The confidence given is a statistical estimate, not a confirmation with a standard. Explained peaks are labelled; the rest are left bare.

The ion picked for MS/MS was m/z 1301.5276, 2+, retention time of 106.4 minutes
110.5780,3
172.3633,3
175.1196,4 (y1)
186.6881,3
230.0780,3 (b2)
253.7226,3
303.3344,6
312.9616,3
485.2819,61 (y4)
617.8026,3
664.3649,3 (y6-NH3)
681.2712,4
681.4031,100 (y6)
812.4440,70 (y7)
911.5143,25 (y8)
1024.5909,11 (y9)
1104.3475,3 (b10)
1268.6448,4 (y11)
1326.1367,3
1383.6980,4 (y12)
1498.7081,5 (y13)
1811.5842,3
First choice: DNNNGDDDDEDDDEIVMPVPNVR
ID confidence: 90%
Alternative assignments: -
Modified residues: none
Calculated mass: 2601.0409 Da
Bond coverage: 10 of 22
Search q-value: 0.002
Measured neutral mass: 2601.041 Da
Order not shown by the fragments: D1-N2, N3-E10, D13-E14, P18-V19, P20-V22

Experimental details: Protein cleavage by trypsin. MS/MS fragmentation: HCD.